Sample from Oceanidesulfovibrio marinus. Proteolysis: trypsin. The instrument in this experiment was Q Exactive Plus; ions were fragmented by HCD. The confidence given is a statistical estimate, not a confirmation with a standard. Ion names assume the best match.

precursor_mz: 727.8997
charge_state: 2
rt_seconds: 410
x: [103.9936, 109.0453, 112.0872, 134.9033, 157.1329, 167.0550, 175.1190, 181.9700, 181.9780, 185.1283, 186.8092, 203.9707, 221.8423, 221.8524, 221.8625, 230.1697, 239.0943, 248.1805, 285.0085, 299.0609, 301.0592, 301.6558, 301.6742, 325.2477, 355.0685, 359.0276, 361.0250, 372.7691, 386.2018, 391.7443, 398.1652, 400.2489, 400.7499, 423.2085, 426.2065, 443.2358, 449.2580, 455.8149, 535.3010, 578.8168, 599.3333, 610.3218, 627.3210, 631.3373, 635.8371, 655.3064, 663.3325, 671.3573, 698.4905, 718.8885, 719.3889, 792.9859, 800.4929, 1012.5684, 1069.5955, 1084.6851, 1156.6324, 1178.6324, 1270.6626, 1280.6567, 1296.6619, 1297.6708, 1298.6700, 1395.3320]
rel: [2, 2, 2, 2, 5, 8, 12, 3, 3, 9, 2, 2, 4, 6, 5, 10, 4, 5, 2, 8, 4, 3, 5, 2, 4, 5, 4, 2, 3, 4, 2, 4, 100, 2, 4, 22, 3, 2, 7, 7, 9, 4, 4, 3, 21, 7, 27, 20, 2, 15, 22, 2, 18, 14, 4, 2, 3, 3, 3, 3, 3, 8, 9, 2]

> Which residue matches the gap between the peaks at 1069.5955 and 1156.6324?
A residue mass of 87.0320, that of serine (S), matches the observed gap of 87.0369.

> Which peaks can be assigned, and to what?
| m/z | ion |
|---|---|
| 112.0872 | Imm-R-NH3 |
| 157.1329 | a2 |
| 175.1190 | y1 |
| 185.1283 | b2 |
| 230.1697 | cleaved tag |
| 386.2018 | b4 |
| 443.2358 | y4 |
| 449.2580 | y6-H2O(2+) |
| 535.3010 | y8(2+) |
| 578.8168 | y9(2+) |
| 627.3210 | y10-NH3(2+) |
| 635.8371 | y10(2+) |
| 655.3064 | b7 |
| 671.3573 | y11(2+) |
| 718.8885 | parent-H2O(2+) |
| 719.3889 | parent-NH3(2+) |
| 800.4929 | y5 |
| 1012.5684 | b8 |
| 1069.5955 | y8 |
| 1156.6324 | y9 |
| 1270.6626 | y10 |

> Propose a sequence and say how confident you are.
1) IANSGPDK(tmt)PGNR	high